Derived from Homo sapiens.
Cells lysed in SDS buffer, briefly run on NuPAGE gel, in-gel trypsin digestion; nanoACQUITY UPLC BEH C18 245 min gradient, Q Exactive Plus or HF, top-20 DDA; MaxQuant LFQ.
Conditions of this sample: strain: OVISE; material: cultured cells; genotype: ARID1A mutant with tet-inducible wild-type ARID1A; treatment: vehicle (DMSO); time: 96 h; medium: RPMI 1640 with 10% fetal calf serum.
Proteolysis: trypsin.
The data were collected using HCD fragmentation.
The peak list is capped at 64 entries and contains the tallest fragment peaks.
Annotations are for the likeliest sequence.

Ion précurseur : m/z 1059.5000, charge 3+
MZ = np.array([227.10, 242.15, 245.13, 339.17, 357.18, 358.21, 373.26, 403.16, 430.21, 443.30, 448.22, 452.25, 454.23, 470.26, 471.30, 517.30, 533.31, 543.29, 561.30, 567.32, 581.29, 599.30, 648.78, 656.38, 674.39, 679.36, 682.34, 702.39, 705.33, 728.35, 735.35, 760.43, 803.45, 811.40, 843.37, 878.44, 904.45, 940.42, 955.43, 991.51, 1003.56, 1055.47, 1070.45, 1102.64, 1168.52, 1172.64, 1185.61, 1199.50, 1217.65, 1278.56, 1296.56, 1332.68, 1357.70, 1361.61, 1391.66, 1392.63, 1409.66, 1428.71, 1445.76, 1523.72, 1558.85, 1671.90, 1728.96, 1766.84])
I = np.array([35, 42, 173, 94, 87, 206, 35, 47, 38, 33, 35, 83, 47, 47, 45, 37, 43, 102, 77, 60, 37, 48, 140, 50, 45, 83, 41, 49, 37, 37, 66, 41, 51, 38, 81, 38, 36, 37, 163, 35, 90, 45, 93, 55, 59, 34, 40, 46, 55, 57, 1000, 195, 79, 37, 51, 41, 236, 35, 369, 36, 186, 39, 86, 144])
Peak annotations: internal PE at 227.10, internal QL at 242.15, internal PF at 245.13, b(3)-18 at 339.17, b(3) at 357.18, internal LPF at 358.21, y(3) at 373.26, b(4)-18 at 452.25, internal PDLQ at 454.23, b(4) at 470.26, internal LPFL at 471.30, internal PDLQL at 567.32, b(5)-18 at 581.29, b(5) at 599.30, y(11)^2 at 648.78, y(12)^2 at 705.33, b(6) at 728.35, y(6) at 735.35, b(7) at 843.37, b(8) at 940.42, y(8) at 955.43, b(9) at 1055.47, y(9) at 1070.45, b(10) at 1168.52, y(10) at 1199.50, y(11)-18 at 1278.56, y(11) at 1296.56, b(12)-18 at 1391.66, b(12)-17 at 1392.63, b(12) at 1409.66, y(26)^2 at 1523.72, y(15) at 1766.84
Ranking: {"EVQLEEDPDLQLPFLLPEDGYSC[+57.0215]DVVR at M+1": 0.60, "EVQLEEDPDLQ[+0.9840]LPFLLPEDGYSC[+57.0215]DVVR": 0.30}
Measured neutral mass: 3175.478 Da (M+1 peak)